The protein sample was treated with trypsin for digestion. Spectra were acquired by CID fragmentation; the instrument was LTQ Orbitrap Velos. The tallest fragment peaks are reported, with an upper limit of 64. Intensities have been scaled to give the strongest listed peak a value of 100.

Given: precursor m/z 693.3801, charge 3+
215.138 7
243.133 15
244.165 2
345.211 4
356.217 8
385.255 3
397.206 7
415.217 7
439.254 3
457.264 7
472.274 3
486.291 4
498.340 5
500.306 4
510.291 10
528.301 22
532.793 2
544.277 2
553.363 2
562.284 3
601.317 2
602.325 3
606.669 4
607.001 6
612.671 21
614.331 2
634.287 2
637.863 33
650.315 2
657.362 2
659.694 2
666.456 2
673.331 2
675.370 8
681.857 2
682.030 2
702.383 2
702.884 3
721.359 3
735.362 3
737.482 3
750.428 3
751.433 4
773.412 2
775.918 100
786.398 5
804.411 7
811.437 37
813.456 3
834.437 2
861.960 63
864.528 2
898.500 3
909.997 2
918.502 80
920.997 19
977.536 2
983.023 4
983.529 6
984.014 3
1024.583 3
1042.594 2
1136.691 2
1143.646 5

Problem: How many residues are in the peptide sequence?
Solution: It contains 18 residues.

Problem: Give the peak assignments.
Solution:
m/z 385.255: y3 +PLR
m/z 498.340: y4 +L
m/z 750.428: y6 +HD
m/z 532.793: y9^2 +SNI
m/z 637.863: y11^2 +PI
m/z 702.383: y12^2 +E
m/z 775.918: y13^2 +F
m/z 811.437: y14^2 +A
m/z 861.960: y15^2 +T
m/z 918.502: y16^2 +I
m/z 612.671: y16^3
m/z 983.023: y17^2 +E
m/z 243.133: b2 +IE
m/z 356.217: b3 +I
m/z 457.264: b4 +T
m/z 528.301: b5 +A
m/z 675.370: b6 +F
m/z 804.411: b7 +E
m/z 909.997: y16-NH3^2
m/z 439.254: b4-H2O
m/z 510.291: b5-H2O
m/z 657.362: b6-H2O
m/z 786.398: b7-H2O
m/z 215.138: a2
m/z 500.306: a5
m/z 415.217: int(EITA)
m/z 702.884: y12^2 13C
m/z 983.529: y17^2 13C

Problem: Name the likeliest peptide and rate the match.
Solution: IEITAFEPISNIHDLPLR - 99%